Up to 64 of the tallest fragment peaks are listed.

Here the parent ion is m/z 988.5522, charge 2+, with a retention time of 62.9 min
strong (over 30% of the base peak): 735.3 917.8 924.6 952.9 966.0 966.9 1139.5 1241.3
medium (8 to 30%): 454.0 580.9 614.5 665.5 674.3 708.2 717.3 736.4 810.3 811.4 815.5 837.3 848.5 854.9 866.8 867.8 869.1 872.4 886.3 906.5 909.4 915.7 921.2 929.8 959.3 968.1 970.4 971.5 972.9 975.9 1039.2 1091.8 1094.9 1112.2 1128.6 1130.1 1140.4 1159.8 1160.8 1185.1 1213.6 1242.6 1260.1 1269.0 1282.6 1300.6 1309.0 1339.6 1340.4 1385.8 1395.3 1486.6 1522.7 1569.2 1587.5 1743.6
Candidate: KIFTFAEKYLPALGYSK
ID confidence: near certain, 99%
Also possible: -
Modifications: none
Molecular formula: C97H146N20O24
Backbone bonds with an ion: 10 of 16
Residues whose order the peaks leave open: K8-Y9, P11-L13, G14-K17
Annotation: {"454.0": "y4", "708.2": "b6", "717.3": "y7-H2O", "735.3": "y7", "736.4": "y7+i", "837.3": "b7", "848.5": "y8", "867.8": "y15^2", "924.6": "y16^2", "1128.6": "b9", "1139.5": "y10", "1140.4": "y10+i", "1241.3": "b10", "1339.6": "y12", "1486.6": "y13", "1522.7": "b13", "1587.5": "y14"}

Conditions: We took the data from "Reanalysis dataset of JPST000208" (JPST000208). Sample origin: Homo sapiens. Sample conditions: material: cultured cells; health: colorectal cancer; mixed cell lines: SW480 (non-metastatic) and SW620 (metastatic). The protease used was trypsin. Instrument used: LTQ Orbitrap Velos. The fragment scans are low resolution (about ±0.5 m/z).